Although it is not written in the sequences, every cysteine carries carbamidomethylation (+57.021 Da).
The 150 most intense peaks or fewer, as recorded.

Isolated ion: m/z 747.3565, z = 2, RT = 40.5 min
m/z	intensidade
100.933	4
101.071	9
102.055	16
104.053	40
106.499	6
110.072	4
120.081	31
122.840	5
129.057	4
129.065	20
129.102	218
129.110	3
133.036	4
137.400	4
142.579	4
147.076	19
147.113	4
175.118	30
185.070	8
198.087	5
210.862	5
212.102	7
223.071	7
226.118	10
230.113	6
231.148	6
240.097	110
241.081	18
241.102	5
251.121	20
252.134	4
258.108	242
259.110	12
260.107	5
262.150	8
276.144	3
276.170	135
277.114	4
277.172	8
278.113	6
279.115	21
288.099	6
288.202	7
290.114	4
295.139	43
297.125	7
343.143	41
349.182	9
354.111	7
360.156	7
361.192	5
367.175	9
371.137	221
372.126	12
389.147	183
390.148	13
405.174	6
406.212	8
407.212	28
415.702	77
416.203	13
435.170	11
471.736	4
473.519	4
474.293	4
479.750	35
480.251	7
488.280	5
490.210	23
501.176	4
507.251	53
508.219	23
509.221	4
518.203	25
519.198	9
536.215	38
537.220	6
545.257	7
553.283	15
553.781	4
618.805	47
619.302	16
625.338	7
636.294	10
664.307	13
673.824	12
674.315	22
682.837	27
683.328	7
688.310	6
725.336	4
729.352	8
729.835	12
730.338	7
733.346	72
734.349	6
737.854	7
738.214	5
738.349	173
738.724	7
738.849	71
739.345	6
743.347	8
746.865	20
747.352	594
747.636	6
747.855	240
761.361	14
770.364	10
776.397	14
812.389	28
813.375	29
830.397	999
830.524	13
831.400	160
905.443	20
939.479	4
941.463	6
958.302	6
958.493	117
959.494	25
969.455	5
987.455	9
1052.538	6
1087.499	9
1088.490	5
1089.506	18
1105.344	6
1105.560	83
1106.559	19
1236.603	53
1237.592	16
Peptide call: EQMFKPPEGTSSR
How sure: 99%
Modified residues: none
Theoretical neutral mass: 1492.6980 Da
Precursor mass error: +0.3 ppm
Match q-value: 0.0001
Precursor neutral mass: 1492.698 Da
Residues the ladder does not order: G9-T10
Fragment assignments:
- Q immonium, 101.071
- a1, 102.055
- M immonium, 104.053
- F immonium, 120.081
- y1, 175.118
- a2, 230.113
- b2-H2O, 240.097
- b2-NH3, 241.081
- b2-H2O isotope, 241.102
- int(MF-CO), 251.121
- b2, 258.108
- b2 isotope, 259.110
- int(QM), 260.107
- y2, 262.150
- int(FK), 276.170
- int(FK) isotope, 277.172
- int(MF), 279.115
- y3, 349.182
- y7²⁺, 367.175
- b3-H2O, 371.137
- b3, 389.147
- b3 isotope, 390.148
- int(MFK), 407.212
- y8²⁺, 415.702
- y8²⁺ isotope, 416.203
- y9²⁺, 479.750
- y9²⁺ isotope, 480.251
- y5, 507.251
- a4, 508.219
- a4 isotope, 509.221
- b4-H2O, 518.203
- b4, 536.215
- b4 isotope, 537.220
- y10²⁺, 553.283
- y10²⁺ isotope, 553.781
- y11²⁺, 618.805
- y11²⁺ isotope, 619.302
- y6, 636.294
- b5, 664.307
- y12-H2O²⁺, 673.824
- y12-NH3²⁺, 674.315
- y12²⁺, 682.837
- y7, 733.346
- y7 isotope, 734.349
- precursor-H2O²⁺, 738.349
- precursor-H2O²⁺ isotope, 738.849
- precursor-H2O²⁺ 2nd isotope, 739.345
- b6-H2O, 743.347
- precursor²⁺, 747.352
- precursor²⁺ isotope, 747.855
- b6, 761.361
- y8-H2O, 812.389
- y8-NH3, 813.375
- y8, 830.397
- y8 isotope, 831.400
- y9-NH3, 941.463
- y9, 958.493
- y9 isotope, 959.494
- b8-H2O, 969.455
- b8, 987.455
- y10, 1105.560
- y10 isotope, 1106.559
- y11, 1236.603

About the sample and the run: Organism of origin: Marchantia polymorpha. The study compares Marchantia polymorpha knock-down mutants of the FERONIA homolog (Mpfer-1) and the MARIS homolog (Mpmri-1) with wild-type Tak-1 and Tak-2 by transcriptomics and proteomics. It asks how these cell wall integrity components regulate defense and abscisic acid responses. Digestion was done with trypsin. Acquisition details: instrument Q Exactive Plus, fragmentation HCD.